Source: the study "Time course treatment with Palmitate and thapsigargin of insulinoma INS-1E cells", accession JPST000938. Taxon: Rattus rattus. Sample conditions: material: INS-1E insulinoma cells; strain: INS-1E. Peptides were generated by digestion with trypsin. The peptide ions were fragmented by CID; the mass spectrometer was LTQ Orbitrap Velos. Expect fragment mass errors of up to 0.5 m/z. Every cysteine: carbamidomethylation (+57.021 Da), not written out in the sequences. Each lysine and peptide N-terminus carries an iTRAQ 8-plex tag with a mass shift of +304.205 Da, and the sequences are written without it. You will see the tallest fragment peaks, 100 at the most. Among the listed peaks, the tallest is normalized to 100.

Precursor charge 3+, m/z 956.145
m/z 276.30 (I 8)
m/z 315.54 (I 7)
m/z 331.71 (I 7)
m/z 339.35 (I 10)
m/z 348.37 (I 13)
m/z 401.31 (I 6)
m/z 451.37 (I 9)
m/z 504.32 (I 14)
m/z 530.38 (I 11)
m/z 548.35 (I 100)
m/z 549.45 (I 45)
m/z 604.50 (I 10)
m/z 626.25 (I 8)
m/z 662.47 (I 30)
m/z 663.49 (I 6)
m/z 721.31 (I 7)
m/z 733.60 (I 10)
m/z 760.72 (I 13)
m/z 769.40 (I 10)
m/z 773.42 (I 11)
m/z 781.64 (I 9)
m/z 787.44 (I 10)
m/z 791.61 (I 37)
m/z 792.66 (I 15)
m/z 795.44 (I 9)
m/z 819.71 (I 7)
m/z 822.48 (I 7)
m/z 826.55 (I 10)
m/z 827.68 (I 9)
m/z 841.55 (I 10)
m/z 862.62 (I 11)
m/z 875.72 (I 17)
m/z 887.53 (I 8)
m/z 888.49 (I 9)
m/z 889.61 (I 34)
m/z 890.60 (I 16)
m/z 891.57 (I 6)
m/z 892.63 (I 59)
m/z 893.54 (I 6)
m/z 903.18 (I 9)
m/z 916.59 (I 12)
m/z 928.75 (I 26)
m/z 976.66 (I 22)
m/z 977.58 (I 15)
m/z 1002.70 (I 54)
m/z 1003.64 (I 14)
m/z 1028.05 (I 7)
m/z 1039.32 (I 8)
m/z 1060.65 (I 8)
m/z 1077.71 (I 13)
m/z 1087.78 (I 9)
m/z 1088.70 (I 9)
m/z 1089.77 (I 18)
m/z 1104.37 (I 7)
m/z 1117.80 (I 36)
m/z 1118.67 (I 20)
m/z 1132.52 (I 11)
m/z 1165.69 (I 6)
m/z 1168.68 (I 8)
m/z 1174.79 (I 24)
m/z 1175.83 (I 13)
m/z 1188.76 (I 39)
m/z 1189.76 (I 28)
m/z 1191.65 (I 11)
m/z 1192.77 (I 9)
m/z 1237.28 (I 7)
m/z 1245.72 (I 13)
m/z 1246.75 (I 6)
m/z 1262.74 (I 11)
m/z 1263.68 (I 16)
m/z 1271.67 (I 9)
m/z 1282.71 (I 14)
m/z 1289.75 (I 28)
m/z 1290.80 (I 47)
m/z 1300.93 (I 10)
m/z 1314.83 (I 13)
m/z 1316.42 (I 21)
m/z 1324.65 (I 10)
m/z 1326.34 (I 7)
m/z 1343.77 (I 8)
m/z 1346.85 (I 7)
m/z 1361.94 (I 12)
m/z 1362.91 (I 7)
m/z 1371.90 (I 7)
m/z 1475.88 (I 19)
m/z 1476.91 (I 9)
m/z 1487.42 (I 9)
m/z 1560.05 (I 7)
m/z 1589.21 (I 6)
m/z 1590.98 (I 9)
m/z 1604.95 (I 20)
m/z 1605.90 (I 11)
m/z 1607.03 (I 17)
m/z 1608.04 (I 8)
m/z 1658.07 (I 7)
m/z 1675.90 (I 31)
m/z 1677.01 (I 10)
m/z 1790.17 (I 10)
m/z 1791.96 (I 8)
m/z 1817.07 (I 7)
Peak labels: a1 (348.37); y1 (451.37); b2 (504.32); y2 (548.35); y2 M+1 (549.45); y3 (662.47); y3 M+1 (663.49); b5 (733.60); y4 (791.61); y4 M+1 (792.66); y5 (862.62); y14 2+ (875.72); b7 (889.61); b7 M+1 (890.60); y6 (976.66); y6 M+1 (977.58); b8 (1002.70); b8 M+1 (1003.64); y17 2+ (1039.32); y7-NH3 (1060.65); y7 (1077.71); a9 (1089.77); b9 (1117.80); b9 M+1 (1118.67); b10 (1188.76); b10 M+1 (1189.76); y8 (1191.65); y8 M+1 (1192.77); y22-H2O 2+ (1237.28); y9 (1262.74); b11 (1289.75); b12 (1346.85); b13 (1475.88); b13 M+1 (1476.91); b14 (1604.95); b14 M+1 (1605.90); b15 (1675.90); b15 M+1 (1677.01)
Sequences that fit:
- AQGGDGVLDATGEEANTNAENPK (confidence 0.99)
Modifications: only the fixed ones
Monoisotopic mass: 2865.4202 Da
Matched intensity: 54%
Backbone bonds with an ion: 19 of 22
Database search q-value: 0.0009
Protein: RNA helicase (Dhx57, A0A0G2JZH9)
Residues: 1289-1311